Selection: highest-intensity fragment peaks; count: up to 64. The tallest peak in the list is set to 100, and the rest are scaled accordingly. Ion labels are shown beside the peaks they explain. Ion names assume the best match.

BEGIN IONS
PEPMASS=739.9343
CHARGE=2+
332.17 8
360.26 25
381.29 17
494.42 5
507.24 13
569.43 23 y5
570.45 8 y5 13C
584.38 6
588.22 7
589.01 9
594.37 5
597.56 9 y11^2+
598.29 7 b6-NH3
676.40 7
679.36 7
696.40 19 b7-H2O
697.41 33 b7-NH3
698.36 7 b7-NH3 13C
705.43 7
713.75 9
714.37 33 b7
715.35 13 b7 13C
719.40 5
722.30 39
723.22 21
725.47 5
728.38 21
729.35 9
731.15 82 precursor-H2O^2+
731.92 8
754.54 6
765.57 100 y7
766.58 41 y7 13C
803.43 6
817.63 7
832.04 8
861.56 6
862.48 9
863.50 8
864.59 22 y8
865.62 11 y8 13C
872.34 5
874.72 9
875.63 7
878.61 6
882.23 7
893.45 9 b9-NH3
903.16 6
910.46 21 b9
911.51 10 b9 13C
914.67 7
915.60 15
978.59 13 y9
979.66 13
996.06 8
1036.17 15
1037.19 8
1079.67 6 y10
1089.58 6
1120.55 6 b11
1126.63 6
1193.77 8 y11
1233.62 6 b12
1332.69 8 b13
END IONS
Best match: DGINTNVPVPLLVK - 99%
Mods: none
Molecular formula: C67H115N17O20
Intensity explained: 55%
Residues the ladder does not order: D1-I3, P8-V9, P10-L11

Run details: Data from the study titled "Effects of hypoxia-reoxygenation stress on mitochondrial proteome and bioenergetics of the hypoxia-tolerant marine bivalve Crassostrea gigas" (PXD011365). The specimen is from Magallana gigas. Sample details: material: gill mitochondria; extract: phosphoprotein-enriched mitochondrial proteins. Enzyme used for proteolysis: trypsin. MS2 resolution: low (0.5 m/z tolerance).